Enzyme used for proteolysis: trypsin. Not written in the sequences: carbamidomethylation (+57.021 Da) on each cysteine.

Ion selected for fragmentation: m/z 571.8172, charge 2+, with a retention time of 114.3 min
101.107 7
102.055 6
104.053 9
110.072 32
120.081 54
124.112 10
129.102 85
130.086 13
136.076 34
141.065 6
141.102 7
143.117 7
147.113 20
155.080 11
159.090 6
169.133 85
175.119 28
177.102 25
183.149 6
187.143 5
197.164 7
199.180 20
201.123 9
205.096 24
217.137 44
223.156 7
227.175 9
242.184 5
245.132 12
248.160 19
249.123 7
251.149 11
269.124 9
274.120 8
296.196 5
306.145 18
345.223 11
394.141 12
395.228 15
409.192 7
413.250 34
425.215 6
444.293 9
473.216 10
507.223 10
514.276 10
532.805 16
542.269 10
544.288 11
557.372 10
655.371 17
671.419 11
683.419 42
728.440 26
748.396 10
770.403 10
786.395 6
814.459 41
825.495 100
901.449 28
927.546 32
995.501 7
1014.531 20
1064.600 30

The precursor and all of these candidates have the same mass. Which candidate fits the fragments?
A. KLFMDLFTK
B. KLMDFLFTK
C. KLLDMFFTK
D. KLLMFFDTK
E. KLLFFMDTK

KLMDFLFTK, candidate B. Counting the matched b and y ions gives 7 for A, 9 for B, 7 for C, 5 for D and 5 for E.

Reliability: 99%
Peak identities:
* 147.113 = y1
* 248.160 = y2
* 395.228 = y3
* 655.371 = y5
* 770.403 = y6
* 901.449 = y7
* 1014.531 = y8
* 242.184 = b2
* 748.396 = b6
* 129.102 = y1-18
* 130.086 = y1-17
* 101.107 = a1
* 104.053 = M immonium
* 120.081 = F immonium